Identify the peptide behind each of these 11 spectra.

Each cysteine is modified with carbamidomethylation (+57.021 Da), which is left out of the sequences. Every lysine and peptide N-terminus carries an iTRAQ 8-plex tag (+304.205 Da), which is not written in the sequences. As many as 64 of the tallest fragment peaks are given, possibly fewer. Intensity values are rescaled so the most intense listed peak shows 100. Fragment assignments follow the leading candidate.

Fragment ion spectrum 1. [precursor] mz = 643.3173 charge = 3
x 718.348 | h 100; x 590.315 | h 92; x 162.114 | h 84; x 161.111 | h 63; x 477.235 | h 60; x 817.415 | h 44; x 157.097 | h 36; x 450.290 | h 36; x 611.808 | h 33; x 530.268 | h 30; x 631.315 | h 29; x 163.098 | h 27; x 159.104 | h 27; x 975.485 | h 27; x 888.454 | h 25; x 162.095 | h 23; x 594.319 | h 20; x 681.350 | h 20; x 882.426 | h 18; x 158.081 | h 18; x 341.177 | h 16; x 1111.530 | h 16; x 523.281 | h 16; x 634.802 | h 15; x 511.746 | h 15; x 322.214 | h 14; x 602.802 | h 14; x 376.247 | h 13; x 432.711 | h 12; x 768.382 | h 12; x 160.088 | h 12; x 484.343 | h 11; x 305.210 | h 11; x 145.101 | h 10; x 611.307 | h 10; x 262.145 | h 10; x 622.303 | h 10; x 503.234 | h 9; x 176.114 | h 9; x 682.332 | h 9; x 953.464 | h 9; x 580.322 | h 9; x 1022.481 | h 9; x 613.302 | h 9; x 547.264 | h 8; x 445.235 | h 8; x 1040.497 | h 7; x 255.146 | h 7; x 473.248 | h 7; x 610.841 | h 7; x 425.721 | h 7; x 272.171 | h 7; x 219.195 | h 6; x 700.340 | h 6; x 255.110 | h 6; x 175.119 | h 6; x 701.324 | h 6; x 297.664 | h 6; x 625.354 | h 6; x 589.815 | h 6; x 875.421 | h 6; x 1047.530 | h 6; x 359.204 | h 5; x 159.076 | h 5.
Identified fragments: 175.119: y1, 255.146: y2-17, 272.171: y2, 305.210: cleaved tag, 359.204: y3, 376.247: b1, 473.248: y4, 523.281: b2, 530.268: y5, 594.319: b3, 613.302: y6-18, 631.315: y6, 681.350: b4, 700.340: y7-18, 701.324: y7-17, 718.348: y7, 768.382: b5, 817.415: y8, 882.426: b6, 888.454: y9, 953.464: b7, 975.485: y10, 1022.481: b8-18, 1040.497: b8, 1047.530: b9-64, 1111.530: b9
Best match: AM(ox)ASSNASAVSTGNSPR [99%]
Mass error: -3.7 ppm
Protein: Uncharacterized protein (PTTT1_LOCUS53738, A0A8J9SK07)
Order taken from the database: none

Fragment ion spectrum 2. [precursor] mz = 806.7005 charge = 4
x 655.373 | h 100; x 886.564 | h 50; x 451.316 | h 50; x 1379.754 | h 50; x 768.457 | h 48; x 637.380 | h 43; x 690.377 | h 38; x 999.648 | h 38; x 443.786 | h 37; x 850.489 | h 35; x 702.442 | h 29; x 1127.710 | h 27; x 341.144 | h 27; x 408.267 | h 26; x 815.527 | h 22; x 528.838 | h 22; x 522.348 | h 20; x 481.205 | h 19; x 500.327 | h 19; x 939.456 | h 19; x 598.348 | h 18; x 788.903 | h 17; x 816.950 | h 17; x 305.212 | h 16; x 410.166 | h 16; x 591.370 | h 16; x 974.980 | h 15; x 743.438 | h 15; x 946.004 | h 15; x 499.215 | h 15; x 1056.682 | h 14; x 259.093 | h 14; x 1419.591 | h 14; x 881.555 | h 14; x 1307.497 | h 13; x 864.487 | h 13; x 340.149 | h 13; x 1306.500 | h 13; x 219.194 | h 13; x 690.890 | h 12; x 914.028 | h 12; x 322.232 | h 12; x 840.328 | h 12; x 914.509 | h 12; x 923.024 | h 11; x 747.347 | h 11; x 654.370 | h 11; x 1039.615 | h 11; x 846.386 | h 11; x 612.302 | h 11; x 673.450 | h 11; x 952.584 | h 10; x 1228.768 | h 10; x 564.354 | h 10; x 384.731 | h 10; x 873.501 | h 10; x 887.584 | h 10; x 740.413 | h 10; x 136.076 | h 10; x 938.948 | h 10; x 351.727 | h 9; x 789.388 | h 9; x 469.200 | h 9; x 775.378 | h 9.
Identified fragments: 305.212: cleaved tag, 341.144: PDQ internal, 384.731: y4(2+), 451.316: y1, 499.215: PDQSA internal, 598.348: y2, 655.373: y3, 690.377: y10(2+), 702.442: b5, 768.457: y4, 815.527: b6, 881.555: y5, 886.564: b7, 952.584: y6, 999.648: b8, 1039.615: y7, 1056.682: b9, 1127.710: b10, 1228.768: b11, 1379.754: y10
Best match: GIGGILAIGATQEM(ox)IVPDQSAILGM(ox)K [99%]
Mass error: -2.7 ppm
Order taken from the database: G1-I5, Q12-V16, P17-Q19

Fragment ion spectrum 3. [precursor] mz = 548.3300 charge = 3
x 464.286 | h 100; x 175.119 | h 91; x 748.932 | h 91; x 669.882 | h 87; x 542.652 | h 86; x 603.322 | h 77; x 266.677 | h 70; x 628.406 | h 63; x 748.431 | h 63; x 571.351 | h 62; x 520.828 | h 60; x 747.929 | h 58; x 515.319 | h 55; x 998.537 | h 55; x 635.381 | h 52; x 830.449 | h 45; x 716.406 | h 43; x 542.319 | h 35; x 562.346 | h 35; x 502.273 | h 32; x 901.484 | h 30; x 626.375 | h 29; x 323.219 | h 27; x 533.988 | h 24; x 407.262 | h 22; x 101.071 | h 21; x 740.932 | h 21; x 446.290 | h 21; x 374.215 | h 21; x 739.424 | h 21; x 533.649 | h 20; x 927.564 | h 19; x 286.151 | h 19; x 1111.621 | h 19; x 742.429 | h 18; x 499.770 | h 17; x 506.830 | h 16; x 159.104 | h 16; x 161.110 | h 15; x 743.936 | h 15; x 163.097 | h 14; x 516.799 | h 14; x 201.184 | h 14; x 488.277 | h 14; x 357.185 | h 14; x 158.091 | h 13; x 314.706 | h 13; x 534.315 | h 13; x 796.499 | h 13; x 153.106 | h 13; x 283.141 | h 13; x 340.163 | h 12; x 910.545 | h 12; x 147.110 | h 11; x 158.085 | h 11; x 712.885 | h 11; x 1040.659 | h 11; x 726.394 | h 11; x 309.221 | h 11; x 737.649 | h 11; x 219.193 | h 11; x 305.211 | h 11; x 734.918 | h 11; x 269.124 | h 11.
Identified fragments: 101.071: imm Q, 158.091: y1-17, 175.119: y1, 266.677: b2(2+), 283.141: PAN internal, 286.151: y2-17, 305.211: cleaved tag, 314.706: b3-17(2+), 323.219: b3(2+), 357.185: y3-17, 374.215: y3, 407.262: b5(2+), 464.286: b6(2+), 499.770: y9(2+), 502.273: y4, 515.319: b2-17, 520.828: b7(2+), 542.319: prec-18(3+), 542.652: prec-17(3+), 562.346: b8-18(2+), 571.351: b8(2+), 603.322: y5, 626.375: b9-18(2+), 628.406: b3-17, 635.381: b9(2+), 716.406: y6, 734.918: b11(2+), 796.499: b5-17, 830.449: y7, 901.484: y8, 910.545: b6-17, 927.564: b6, 998.537: y9, 1040.659: b7, 1111.621: y10
Best match: ARLPANLTQAQR [99%]
Mass error: +6.1 ppm
Protein: phosphogluconate dehydrogenase (NADP(+)-dependent, decarboxylating) (PTTT1_LOCUS6543, A0A8J9RZK2)
Order taken from the database: A1-R2, A10-Q11

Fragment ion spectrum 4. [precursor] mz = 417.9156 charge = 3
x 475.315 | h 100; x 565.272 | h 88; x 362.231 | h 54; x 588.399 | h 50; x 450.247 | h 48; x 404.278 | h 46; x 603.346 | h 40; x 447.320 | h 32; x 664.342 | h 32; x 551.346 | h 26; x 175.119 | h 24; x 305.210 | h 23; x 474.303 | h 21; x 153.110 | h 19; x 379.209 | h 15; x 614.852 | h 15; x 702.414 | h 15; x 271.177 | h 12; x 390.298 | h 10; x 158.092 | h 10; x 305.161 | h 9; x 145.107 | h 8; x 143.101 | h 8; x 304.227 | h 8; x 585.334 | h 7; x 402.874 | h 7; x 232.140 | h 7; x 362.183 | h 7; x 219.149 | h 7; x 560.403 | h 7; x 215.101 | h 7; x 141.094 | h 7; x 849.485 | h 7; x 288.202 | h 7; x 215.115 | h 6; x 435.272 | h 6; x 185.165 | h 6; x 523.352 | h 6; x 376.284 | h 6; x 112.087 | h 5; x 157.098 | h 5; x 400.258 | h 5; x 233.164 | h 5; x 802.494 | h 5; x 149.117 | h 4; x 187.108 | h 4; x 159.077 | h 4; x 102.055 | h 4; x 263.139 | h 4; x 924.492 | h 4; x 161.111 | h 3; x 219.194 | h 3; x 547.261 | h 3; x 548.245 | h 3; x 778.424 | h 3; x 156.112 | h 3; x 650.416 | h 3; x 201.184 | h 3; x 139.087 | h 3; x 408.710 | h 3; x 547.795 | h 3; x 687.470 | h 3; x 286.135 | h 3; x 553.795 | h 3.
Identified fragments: 112.087: imm R-17, 158.092: y1-17, 175.119: y1, 187.108: VD-28 internal, 215.101: VD internal, 215.115: y2-17, 232.140: y2, 305.210: cleaved tag, 362.183: y3-17, 362.231: b1, 379.209: y3, 447.320: a2, 450.247: y4, 475.315: b2, 547.261: y5-18, 548.245: y5-17, 560.403: a3, 565.272: y5, 588.399: b3, 664.342: y6, 687.470: b4, 802.494: b5
Best match: GLLVDAFGR [99%]
Mass error: -3.2 ppm
Protein: Uncharacterized protein (PTTT1_LOCUS10866, A0A8J9X0C9)
Order taken from the database: none

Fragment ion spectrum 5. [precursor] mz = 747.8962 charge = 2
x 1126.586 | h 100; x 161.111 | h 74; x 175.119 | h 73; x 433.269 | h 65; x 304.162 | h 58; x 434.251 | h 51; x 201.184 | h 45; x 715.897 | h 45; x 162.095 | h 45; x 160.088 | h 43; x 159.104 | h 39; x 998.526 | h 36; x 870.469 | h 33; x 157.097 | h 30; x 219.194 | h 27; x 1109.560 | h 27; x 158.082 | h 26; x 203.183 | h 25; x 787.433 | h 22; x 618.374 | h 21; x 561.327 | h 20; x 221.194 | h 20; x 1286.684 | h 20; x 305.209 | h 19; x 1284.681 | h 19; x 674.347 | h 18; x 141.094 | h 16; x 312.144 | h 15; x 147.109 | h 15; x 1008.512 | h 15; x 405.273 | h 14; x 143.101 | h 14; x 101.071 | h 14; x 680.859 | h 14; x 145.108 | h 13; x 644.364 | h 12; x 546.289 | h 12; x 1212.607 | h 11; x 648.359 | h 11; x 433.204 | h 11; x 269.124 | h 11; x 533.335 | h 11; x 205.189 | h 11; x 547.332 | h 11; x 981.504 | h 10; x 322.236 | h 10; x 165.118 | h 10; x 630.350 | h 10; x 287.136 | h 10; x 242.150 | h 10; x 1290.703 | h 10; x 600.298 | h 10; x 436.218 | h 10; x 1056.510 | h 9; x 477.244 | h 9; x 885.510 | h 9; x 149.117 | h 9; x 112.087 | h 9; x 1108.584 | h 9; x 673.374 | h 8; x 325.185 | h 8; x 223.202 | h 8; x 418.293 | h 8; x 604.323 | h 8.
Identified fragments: 101.071: imm Q, 112.087: imm R-17, 175.119: y1, 287.136: y2-17, 304.162: y2, 405.273: a1, 433.204: y3, 433.269: b1, 533.335: a2, 546.289: y4, 561.327: b2, 644.364: b3-64, 674.347: y5, 715.897: prec-64(2+), 787.433: y6, 870.469: y7-64, 885.510: b5-64, 998.526: y8-64
Best match: QQM(ox)LQLEER [99%]
Mass error: -2.4 ppm
Protein: t-SNARE coiled-coil homology domain-containing protein (PHATRDRAFT_44804, B7FVP9)
Order taken from the database: none

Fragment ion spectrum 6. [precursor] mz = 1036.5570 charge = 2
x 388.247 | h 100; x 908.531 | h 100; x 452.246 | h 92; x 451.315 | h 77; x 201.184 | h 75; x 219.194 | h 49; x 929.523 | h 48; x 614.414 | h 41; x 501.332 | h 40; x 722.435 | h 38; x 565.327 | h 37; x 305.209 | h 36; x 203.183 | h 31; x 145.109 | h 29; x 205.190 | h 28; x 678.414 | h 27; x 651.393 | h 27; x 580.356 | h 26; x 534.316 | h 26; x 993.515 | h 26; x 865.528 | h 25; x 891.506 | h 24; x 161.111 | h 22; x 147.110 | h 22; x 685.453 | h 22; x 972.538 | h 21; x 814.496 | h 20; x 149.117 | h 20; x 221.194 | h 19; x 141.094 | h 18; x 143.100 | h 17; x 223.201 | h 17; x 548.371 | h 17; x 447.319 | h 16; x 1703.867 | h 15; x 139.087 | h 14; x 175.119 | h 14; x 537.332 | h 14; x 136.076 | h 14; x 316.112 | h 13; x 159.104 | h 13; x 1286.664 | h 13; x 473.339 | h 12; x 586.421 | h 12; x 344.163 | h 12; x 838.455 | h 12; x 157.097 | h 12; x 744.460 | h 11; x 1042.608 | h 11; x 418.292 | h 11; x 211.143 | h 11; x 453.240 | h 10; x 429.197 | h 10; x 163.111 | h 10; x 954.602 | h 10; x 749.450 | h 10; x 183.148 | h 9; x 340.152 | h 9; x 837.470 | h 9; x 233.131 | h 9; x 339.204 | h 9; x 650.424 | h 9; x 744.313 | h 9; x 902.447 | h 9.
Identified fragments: 305.209: cleaved tag, 316.112: AED internal, 429.197: LAED internal, 451.315: y1, 452.246: b1, 501.332: b2-64, 537.332: a2, 565.327: b2, 580.356: y2, 614.414: b3-64, 650.424: a3, 651.393: y3, 678.414: b3, 685.453: b4-64, 722.435: y4, 749.450: b4, 814.496: b5-64, 929.523: b6-64, 993.515: b6, 1042.608: b7-64, 1286.664: b9-64
Best match: M(ox)ILAEDLEDAAEK [99%]
Mass error: +1.3 ppm
Protein: Succinate--CoA ligase [ADP-forming] subunit beta, mitochondrial (PHATRDRAFT_26921, B7FXA2)
Order taken from the database: E5-D6, L7-D9

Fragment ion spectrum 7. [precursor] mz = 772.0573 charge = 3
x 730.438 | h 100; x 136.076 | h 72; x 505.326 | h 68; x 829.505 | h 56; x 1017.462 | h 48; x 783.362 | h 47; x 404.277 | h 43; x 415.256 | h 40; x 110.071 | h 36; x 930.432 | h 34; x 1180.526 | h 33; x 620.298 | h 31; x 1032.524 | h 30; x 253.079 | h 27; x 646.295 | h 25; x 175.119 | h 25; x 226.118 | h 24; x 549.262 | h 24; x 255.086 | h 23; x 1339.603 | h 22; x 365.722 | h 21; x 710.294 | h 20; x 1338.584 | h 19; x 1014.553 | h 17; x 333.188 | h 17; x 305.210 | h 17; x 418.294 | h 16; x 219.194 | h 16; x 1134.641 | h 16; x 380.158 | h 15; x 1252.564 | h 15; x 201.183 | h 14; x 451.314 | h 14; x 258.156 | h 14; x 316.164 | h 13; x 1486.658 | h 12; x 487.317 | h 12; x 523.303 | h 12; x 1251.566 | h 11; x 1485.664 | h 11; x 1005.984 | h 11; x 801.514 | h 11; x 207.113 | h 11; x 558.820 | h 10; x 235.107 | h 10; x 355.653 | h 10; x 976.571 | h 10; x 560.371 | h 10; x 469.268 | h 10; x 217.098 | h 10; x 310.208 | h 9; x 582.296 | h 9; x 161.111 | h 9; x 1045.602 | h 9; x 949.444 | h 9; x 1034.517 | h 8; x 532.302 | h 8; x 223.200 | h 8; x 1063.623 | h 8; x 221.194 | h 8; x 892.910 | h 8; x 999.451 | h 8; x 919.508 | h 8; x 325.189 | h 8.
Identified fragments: 136.076: imm Y, 175.119: y1, 207.113: FS-28 internal, 217.098: FS-18 internal, 226.118: PQ internal, 235.107: FS internal, 258.156: y2-18, 305.210: cleaved tag, 316.164: y3-17, 325.189: PQV internal, 333.188: y3, 404.277: b1, 487.317: b2-18, 505.326: b2, 549.262: y5, 620.298: y6, 730.438: b4, 783.362: y7, 801.514: a5, 829.505: b5, 930.432: y8, 976.571: b6, 999.451: y9-18, 1017.462: y9, 1045.602: b7-18, 1134.641: b8, 1180.526: y10, 1251.566: y11, 1252.564: y11 iso1, 1338.584: y12, 1485.664: y13, 1486.658: y13 iso1
Best match: VTPQVFSAYSFYASEGTR [99%]
Mass error: -3.6 ppm
Protein: Alpha-type protein kinase domain-containing protein (PHATRDRAFT_34488, B7FW65)
Order taken from the database: P3-Q4, S14-E15, G16-T17

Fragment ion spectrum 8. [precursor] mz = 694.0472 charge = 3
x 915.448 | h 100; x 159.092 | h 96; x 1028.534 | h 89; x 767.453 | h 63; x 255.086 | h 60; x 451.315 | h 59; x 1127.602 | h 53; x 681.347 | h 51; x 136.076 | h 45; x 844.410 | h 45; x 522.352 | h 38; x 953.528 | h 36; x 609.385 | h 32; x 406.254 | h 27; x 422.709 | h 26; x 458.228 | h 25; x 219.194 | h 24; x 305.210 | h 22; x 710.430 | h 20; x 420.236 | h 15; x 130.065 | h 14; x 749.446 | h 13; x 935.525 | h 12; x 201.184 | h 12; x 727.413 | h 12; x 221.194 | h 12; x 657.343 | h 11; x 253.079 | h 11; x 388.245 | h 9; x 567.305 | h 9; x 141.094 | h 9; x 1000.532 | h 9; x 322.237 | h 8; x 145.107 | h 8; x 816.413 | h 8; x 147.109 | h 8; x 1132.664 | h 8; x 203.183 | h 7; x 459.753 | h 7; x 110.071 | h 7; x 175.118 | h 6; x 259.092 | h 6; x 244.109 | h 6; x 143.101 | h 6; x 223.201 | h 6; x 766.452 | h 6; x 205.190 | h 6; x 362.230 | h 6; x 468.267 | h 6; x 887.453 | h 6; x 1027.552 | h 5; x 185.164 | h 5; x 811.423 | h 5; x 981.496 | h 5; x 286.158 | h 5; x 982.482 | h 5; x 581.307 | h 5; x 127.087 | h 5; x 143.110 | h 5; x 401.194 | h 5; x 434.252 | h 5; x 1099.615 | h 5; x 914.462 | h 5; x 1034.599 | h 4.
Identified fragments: 136.076: imm Y, 159.092: imm W, 244.109: WG internal, 305.210: cleaved tag, 420.236: b1, 451.315: y1, 468.267: y6-18(2+), 522.352: y2, 567.305: b2, 609.385: y3, 681.347: b3, 710.430: y4, 749.446: y5-18, 767.453: y5, 816.413: a4, 844.410: b4, 887.453: a5, 915.448: b5, 935.525: y6-18, 953.528: y6, 1000.532: a6, 1028.534: b6, 1034.599: y7-18, 1127.602: b7
Best match: DFNYALVWGTSAK [99%]
Mass error: -2.5 ppm
Protein: Uncharacterized protein (PHATRDRAFT_50671, B7FPP1)
Order taken from the database: none

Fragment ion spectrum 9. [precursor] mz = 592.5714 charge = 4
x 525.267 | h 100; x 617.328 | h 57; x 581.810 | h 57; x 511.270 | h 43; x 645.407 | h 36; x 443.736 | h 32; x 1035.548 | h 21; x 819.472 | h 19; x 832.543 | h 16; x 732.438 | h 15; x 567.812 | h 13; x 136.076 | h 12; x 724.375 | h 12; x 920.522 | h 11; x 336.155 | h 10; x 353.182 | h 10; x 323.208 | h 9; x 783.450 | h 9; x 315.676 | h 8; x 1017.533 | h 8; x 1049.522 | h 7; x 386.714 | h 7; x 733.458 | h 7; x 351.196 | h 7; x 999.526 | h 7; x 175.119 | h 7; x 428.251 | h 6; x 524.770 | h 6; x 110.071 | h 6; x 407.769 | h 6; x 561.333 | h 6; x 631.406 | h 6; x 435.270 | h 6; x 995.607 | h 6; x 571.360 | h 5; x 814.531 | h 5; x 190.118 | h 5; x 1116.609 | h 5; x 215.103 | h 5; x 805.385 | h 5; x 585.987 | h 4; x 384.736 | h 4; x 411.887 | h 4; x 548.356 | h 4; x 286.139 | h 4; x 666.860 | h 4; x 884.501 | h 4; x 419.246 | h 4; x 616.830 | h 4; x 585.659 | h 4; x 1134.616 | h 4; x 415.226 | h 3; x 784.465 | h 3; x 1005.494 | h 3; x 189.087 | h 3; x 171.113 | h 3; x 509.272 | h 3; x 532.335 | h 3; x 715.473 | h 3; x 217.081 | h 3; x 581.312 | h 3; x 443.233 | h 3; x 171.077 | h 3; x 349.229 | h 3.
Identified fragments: 110.071: imm H, 136.076: imm Y, 171.077: TS-18 internal, 171.113: AV internal, 175.119: y1, 189.087: TS internal, 215.103: VD internal, 217.081: DT internal, 286.139: AVD internal, 315.676: b3(2+), 323.208: y5(2+), 351.196: b4(2+), 386.714: b5(2+), 415.226: b6(2+), 435.270: y3, 443.736: b7(2+), 509.272: y9-18(2+), 525.267: b8(2+), 548.356: y4, 567.812: y10(2+), 581.810: b9(2+), 617.328: b10(2+), 645.407: y5, 666.860: b11(2+), 724.375: b12(2+), 732.438: y6, 819.472: y7, 920.522: y8, 1017.533: y9-18, 1035.548: y9, 1049.522: b8, 1116.609: y10-18, 1134.616: y10
Best match: STHAAGGYIAVDTSSPIFLR [99%]
Mass error: +1.2 ppm
Protein: GLNA, glutamine synthase (GLNA, B7G6Q6)
Order taken from the database: S1-H3, F18-L19

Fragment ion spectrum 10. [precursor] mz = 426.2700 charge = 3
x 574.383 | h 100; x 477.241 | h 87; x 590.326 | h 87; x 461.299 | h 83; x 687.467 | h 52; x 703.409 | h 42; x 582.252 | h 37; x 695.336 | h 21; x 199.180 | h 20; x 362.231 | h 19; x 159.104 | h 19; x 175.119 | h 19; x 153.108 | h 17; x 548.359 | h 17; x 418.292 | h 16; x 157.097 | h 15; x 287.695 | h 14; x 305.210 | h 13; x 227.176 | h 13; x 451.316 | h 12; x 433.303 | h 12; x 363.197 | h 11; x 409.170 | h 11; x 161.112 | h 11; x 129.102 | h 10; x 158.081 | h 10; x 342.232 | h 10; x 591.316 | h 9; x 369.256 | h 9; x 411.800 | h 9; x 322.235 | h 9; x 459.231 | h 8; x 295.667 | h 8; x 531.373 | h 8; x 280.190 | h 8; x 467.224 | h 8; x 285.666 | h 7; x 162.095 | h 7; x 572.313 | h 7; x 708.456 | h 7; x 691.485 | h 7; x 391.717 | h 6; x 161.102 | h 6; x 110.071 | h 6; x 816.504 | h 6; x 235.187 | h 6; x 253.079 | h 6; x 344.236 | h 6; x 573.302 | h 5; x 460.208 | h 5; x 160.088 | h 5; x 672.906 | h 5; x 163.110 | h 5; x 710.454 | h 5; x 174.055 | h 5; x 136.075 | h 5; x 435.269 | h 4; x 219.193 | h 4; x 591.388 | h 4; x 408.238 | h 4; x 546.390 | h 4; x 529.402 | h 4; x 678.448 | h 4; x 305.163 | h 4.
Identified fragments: 175.119: y1, 199.180: LL-28 internal, 227.176: LL internal, 295.667: y5(2+), 305.210: cleaved tag, 362.231: b1, 363.197: y3, 433.303: a2, 459.231: y4-18, 460.208: y4-17, 461.299: b2, 477.241: y4, 546.390: a3, 572.313: y5-18, 573.302: y5-17, 574.383: b3, 590.326: y5, 687.467: b4, 703.409: y6, 816.504: y7
Best match: GVLLINTSR [99%]
Mass error: +5.0 ppm
Protein: 2-hydroxyacid dehydrogenase (PHATRDRAFT_bd1469, B7S4E4)
Order taken from the database: T7-S8

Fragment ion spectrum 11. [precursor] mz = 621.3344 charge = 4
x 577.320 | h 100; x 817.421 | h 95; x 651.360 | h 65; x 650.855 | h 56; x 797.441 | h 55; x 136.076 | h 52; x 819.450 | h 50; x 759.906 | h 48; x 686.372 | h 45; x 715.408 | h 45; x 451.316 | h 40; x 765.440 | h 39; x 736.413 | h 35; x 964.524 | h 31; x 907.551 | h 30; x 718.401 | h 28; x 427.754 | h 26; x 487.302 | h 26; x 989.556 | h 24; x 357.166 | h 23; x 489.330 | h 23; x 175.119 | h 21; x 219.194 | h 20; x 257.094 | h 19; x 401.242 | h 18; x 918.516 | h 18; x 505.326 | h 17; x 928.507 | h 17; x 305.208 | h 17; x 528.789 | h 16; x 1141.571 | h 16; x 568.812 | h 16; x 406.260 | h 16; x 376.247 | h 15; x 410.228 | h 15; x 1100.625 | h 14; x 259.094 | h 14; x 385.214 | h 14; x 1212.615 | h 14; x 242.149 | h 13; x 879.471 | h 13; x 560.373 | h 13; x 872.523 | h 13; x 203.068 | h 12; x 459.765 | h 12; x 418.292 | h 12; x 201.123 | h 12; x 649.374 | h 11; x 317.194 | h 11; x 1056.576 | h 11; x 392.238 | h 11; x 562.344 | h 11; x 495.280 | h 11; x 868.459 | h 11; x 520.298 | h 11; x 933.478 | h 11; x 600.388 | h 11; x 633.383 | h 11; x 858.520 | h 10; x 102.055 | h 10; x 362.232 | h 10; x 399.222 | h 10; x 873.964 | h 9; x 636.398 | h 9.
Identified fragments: 102.055: imm E, 175.119: y1, 385.214: y10(3+), 406.260: b1, 505.326: b2, 528.789: y9(2+), 562.344: b3, 568.812: y10-17(2+), 577.320: y10(2+), 649.374: b4, 650.855: y11(2+), 651.360: y11(2+) iso1, 686.372: y12(2+), 718.401: b5-18, 736.413: b5, 759.906: y13(2+), 817.421: y14(2+), 873.964: y15(2+), 964.524: b7, 1056.576: y9
Best match: TVGSSIDFAFPPELSDALRR [99%]
Mass error: -3.4 ppm
Protein: Protein transport protein SEC23 (PHATRDRAFT_47270, B7G3T1)
Order taken from the database: P12-R19

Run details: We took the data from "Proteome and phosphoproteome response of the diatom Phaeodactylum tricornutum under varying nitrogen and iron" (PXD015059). Taxon: Phaeodactylum tricornutum. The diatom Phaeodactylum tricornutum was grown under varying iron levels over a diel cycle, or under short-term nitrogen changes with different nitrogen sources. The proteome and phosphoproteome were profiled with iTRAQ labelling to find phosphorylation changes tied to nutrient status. Digestion of the proteins employed trypsin. Instrument used: LTQ Orbitrap Velos.